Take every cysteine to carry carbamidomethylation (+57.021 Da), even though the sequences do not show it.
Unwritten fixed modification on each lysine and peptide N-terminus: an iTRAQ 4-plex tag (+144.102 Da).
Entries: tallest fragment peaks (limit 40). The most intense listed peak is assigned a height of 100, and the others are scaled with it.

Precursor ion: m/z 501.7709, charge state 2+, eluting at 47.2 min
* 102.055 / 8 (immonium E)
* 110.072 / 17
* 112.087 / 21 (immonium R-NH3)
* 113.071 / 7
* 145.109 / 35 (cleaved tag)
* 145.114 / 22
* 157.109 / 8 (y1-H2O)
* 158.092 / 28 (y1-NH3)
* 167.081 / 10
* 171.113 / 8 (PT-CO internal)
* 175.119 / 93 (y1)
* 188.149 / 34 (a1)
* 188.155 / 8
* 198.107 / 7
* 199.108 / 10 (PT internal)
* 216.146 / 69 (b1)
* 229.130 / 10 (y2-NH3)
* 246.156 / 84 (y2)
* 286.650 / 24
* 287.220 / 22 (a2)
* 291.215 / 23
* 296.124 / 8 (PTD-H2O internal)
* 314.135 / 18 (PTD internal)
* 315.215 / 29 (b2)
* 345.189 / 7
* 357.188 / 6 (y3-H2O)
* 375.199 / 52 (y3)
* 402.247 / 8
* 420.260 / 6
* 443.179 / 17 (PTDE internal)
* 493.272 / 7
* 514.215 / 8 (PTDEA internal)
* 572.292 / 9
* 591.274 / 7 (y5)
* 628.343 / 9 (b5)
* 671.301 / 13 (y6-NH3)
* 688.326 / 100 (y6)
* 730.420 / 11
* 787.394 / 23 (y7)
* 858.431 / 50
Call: AVPTDEAR (firm, 99%)
PTMs: only the fixed ones; Molecular formula: C39[13C]3H71N12[15N]O15; Calculated mass: 1001.5264 Da; Error: +0.9 ppm; Matched intensity: 77%; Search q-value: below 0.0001; Order taken from the database: T4-D5

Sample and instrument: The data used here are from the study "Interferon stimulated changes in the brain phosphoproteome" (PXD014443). The sample is from Mus musculus. The peptides result from digestion with trypsin. Source instrument: Q Exactive.